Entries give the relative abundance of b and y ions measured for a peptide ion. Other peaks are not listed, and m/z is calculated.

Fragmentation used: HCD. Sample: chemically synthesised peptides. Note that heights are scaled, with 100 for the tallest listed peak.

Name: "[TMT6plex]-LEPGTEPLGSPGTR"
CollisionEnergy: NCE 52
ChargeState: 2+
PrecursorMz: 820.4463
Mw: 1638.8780
mz: [1168.596, 856.461, 784.431, 727.419, 687.378, 626.371, 574.294, 569.350, 517.273, 472.297, 457.241, 430.241, 343.254, 333.188, 276.167, 175.119]
intensity: [2, 6, 11, 5, 2, 9, 7, 3, 5, 59, 1, 33, 100, 4, 8, 66]
label: ["y12", "b6", "y8", "b5", "y7", "b4", "y6", "b3", "y5", "b2", "y9++", "y4", "b1", "y3", "y2", "y1"]

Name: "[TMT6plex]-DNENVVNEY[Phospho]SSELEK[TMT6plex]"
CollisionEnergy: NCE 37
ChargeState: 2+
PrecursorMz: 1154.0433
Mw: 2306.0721
mz: [1506.693, 1407.624, 1164.539, 1143.548, 1014.505, 921.509, 900.462, 834.477, 801.394, 747.445, 702.326, 618.402, 588.283, 505.318, 459.240, 376.276, 345.197]
intensity: [10, 16, 10, 12, 21, 21, 44, 18, 63, 10, 85, 41, 39, 44, 23, 100, 57]
label: ["y10", "y9", "y7", "b8", "b7", "y6", "b6", "y5", "b5", "y4", "b4", "y3", "b3", "y2", "b2", "y1", "b1"]

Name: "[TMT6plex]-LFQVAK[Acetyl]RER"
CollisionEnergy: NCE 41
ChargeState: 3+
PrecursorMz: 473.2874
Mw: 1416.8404
mz: [1075.601, 928.532, 800.474, 788.487, 717.450, 701.405, 630.368, 618.381, 557.850, 538.304, 490.323, 464.770, 460.263, 400.741, 351.206, 343.254, 315.688, 304.162, 230.635, 175.119]
intensity: [1, 3, 3, 6, 12, 6, 14, 72, 7, 31, 100, 7, 2, 4, 3, 86, 2, 17, 2, 53]
label: ["y8", "y7", "y6", "b5", "b4", "y5", "y4", "b3", "b7++", "y8++", "b2", "y7++", "y3", "y6++", "y5++", "b1", "y4++", "y2", "y3++", "y1"]

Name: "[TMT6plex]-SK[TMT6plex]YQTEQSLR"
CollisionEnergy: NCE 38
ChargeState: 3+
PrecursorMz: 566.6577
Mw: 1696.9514
mz: [1024.506, 861.442, 762.427, 733.384, 705.885, 691.385, 662.369, 632.336, 598.340, 533.818, 503.294, 483.295, 419.265, 375.235, 337.734, 317.202, 288.203, 175.119]
intensity: [14, 10, 38, 19, 67, 19, 62, 10, 76, 29, 33, 33, 14, 10, 14, 10, 10, 100]
label: ["y8", "y7", "b9++", "y6", "b8++", "y9++", "b7++", "y5", "b6++", "b5++", "y4", "b4++", "b3++", "y3", "b2++", "b1", "y2", "y1"]

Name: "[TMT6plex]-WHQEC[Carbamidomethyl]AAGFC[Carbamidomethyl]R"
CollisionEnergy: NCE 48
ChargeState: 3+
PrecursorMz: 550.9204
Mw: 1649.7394
mz: [970.387, 841.344, 810.410, 681.314, 610.277, 553.308, 539.240, 485.724, 482.218, 416.250, 405.708, 341.187, 335.150, 277.158, 175.119]
intensity: [6, 14, 4, 22, 34, 92, 30, 6, 5, 100, 17, 39, 15, 23, 51]
label: ["y8", "y7", "b4", "y6", "y5", "b2", "y4", "b5++", "y3", "b1", "b4++", "b3++", "y2", "b2++", "y1"]

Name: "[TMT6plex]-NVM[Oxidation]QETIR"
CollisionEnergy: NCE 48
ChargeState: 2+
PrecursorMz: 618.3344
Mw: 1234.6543
mz: [847.418, 718.376, 646.352, 590.317, 518.293, 443.282, 389.251, 344.213, 288.203, 175.119]
intensity: [2, 2, 9, 6, 4, 51, 21, 71, 14, 100]
label: ["b5", "b4", "y5", "b3", "y4", "b2", "y3", "b1", "y2", "y1"]

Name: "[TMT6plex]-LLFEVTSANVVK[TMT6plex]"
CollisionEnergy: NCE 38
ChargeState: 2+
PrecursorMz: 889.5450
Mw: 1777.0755
mz: [1435.836, 1402.814, 1322.752, 1303.746, 1204.677, 1175.683, 1090.635, 1046.641, 1019.597, 947.572, 932.565, 846.525, 831.518, 759.493, 732.449, 688.456, 603.407, 574.413, 475.344, 456.338, 376.276, 343.254]
intensity: [9, 5, 14, 10, 16, 12, 8, 14, 8, 28, 15, 20, 34, 16, 73, 19, 35, 18, 46, 72, 82, 100]
label: ["y11", "b11", "y10", "b10", "b9", "y9", "b8", "y8", "b7", "y7", "b6", "y6", "b5", "y5", "b4", "y4", "b3", "y3", "y2", "b2", "y1", "b1"]

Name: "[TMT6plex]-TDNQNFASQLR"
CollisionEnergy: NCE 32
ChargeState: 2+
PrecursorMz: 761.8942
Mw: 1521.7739
mz: [1348.669, 1235.585, 1192.571, 1107.527, 1077.544, 1020.495, 963.501, 949.458, 835.442, 802.389, 721.399, 688.346, 574.331, 560.288, 503.294, 446.245, 416.262, 331.218, 288.203, 175.119]
intensity: [24, 21, 30, 18, 89, 34, 15, 32, 18, 52, 15, 27, 14, 18, 13, 100, 7, 24, 8, 68]
label: ["b10", "b9", "y10", "b8", "y9", "b7", "y8", "b6", "y7", "b5", "y6", "b4", "y5", "b3", "y4", "b2", "y3", "b1", "y2", "y1"]